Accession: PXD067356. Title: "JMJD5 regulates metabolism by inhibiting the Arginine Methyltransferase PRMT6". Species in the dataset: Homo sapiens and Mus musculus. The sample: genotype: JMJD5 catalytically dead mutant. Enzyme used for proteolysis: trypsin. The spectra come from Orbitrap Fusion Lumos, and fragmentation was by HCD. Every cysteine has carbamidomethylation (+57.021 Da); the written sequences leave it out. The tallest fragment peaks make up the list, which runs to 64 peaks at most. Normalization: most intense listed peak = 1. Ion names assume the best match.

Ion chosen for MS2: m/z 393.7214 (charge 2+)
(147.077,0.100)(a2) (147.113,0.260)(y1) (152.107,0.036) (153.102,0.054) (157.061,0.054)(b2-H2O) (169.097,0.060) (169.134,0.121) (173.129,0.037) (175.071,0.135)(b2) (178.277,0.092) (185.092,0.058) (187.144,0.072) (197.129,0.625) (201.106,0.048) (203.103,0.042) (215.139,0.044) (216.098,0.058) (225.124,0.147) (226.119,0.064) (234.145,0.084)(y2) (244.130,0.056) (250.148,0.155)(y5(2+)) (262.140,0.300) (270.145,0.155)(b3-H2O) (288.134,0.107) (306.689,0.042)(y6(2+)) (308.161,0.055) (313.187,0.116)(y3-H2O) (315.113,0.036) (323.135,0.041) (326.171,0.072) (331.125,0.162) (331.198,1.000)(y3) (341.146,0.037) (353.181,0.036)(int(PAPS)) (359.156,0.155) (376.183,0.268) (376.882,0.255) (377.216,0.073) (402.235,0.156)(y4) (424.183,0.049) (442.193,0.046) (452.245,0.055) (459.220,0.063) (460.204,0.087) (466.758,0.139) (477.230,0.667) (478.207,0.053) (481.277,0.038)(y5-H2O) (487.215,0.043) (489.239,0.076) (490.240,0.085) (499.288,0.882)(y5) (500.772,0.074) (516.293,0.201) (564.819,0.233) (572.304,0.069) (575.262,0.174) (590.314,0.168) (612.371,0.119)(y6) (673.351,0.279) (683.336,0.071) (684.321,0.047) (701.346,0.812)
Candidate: SSLPAPSK (0.99)
Mass error: -0.1 ppm | Explained intensity: 33% | Taxon: Homo sapiens